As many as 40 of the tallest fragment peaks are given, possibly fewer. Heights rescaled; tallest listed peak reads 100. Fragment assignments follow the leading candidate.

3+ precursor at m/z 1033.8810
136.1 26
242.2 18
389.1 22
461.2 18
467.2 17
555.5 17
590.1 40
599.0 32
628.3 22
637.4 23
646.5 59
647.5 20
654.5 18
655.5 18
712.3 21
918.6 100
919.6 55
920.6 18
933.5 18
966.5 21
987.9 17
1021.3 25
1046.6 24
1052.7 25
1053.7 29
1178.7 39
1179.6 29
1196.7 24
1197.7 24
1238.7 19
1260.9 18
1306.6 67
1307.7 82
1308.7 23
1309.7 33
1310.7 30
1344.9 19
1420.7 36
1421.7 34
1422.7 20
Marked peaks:
918.6,y8
1306.6,y11
919.6,y8 isotope
1178.7,b10-H2O
1420.7,y12
1421.7,y12 isotope
1309.7,b11
599.0,b10^2+
1310.7,b11 isotope
1179.6,b10-H2O isotope
136.1,imm. Y
1052.7,b8
1196.7,b10 or b21^2+
1046.6,y9
637.4,y5
389.1,b6^2+
712.3,b12^2+
1260.9,b23^2+
655.5,b11^2+
555.5,b9^2+
467.2,y3
Best candidate: RNQIYTYIGSIIASVNPYQPIAGLYER
Reliability: 99%
PTMs: none
Chemical formula: C142H219N37O41
Matched intensity: 58%
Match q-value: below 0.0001
Source protein: Unconventional myosin-X (Myo10, F8VQB6)
Location: 89-115
Species: Mus musculus
Precursor neutral mass: 3098.621 Da

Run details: Source organism: Mus musculus. The digesting enzyme was trypsin. Recorded with HCD fragmentation (instrument: Orbitrap Fusion). MS2 resolution: low (0.5 m/z tolerance).